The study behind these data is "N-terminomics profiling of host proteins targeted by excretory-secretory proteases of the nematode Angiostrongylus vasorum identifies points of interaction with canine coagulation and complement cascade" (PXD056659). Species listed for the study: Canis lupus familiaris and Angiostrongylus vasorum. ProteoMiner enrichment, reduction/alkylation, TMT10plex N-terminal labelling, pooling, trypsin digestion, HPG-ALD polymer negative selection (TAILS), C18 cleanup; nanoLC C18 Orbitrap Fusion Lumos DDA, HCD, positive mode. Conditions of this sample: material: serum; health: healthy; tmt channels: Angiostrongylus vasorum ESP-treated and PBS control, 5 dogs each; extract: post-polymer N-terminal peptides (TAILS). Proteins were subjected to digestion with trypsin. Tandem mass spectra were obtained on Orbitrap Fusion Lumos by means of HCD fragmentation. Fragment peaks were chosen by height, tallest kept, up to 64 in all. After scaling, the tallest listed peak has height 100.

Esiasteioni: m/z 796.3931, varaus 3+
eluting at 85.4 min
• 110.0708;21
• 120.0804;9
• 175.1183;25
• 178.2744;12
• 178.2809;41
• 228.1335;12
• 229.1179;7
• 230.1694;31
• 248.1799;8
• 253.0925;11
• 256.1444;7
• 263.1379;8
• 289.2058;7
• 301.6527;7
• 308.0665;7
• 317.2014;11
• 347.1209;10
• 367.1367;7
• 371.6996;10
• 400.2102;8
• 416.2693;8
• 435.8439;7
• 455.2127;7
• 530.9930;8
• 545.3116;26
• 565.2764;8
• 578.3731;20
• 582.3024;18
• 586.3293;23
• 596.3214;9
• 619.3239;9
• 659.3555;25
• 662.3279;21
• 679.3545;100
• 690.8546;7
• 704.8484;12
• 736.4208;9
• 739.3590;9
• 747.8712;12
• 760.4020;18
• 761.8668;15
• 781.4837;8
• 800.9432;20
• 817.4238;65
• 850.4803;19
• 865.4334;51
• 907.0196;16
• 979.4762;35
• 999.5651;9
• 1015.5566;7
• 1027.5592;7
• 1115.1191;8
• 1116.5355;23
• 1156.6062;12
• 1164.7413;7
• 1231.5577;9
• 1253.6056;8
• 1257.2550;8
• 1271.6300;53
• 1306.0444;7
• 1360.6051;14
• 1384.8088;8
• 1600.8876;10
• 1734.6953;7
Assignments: imm(H) at 110.0708; imm(F) at 120.0804; y1 at 175.1183; internal VE at 229.1179; tag ion at 230.1694; internal DH at 253.0925; a1 at 289.2058; b1 at 317.2014; internal DHN at 367.1367; b2 at 416.2693; internal PLED at 455.2127; b3 at 545.3116; y4-NH3 at 565.2764; y4 at 582.3024; b4 at 659.3555; y5-NH3 at 662.3279; y5 at 679.3545; b11++ at 704.8484; b5 at 760.4020; b12++ at 761.8668; b6 at 817.4238; y6 at 865.4334; y7 at 979.4762; a8 at 999.5651; b8 at 1027.5592; y8 at 1116.5355; b9 at 1156.6062; y9 at 1231.5577; b10 at 1271.6300; y10 at 1360.6051
Plausible peptides:
1. [+229.1629]-SVENTGPLEDHNWPPYFR - 0.99
PTMs: a TMT 6/10/11-plex tag on the N-terminus
Formula: C106[13C]4H156N27[15N]O32
Theoretical neutral mass: 2386.1545 Da
Precursor error: +1.2 ppm
Share of listed intensity explained: 64%
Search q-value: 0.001
Observed mass: 2386.157 Da